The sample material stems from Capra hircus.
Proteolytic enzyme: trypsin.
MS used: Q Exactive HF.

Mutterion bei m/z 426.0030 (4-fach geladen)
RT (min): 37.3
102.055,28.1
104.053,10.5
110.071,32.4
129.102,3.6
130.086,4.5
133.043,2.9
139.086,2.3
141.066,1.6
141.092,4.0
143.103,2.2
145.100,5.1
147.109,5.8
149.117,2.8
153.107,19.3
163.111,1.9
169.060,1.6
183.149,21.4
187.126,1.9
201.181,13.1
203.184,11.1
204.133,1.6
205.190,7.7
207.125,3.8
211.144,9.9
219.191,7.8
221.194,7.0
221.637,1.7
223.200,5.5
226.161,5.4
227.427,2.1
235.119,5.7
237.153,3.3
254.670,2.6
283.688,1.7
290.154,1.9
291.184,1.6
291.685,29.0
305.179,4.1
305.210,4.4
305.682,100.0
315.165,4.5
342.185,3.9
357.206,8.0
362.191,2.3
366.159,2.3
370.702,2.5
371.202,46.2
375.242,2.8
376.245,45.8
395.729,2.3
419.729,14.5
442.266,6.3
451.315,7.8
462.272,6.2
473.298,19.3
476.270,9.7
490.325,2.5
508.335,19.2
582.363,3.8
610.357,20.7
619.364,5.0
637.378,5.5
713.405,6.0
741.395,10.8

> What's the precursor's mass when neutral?
Take the m/z, subtract 1.00728, multiply what remains by 4, and you get 1699.983 Da.

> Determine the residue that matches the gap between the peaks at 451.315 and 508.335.
Gap 57.020: glycine (G), residue mass 57.021.

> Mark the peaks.
- 451.315: y1 +K[iTRAQ8plex]
- 226.161: y1++
- 508.335: y2 +G
- 254.670: y2++
- 637.378: y3 +E
- 376.245: b1 +[iTRAQ8plex]-A
- 473.298: b2 +P
- 610.357: b3 +H
- 305.682: b3++
- 741.395: b4 +M
- 371.202: b4++
- 419.729: b5++ +P
- 476.270: b6++ +L
- 490.325: y2-H2O
- 619.364: y3-H2O
- 582.363: a3
- 713.405: a4
- 183.149: int PL-CO
- 211.144: int PL
- 235.119: int PH
- 342.185: int MPL
- 366.159: int PHM
- 102.055: imm(E)
- 104.053: imm(M)
- 110.071: imm(H)
- 305.210: intact tag

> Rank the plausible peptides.
[iTRAQ8plex]-APHMPLIEGK[iTRAQ8plex]
Confidence in the match: confident
Alternatives: n/a

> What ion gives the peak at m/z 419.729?
At m/z 419.729 the ion is b5++, which denotes the first 5 residues (APHMP), charge 2+.

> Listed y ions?
y1, y2 and y3.

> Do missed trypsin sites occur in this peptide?
No, none.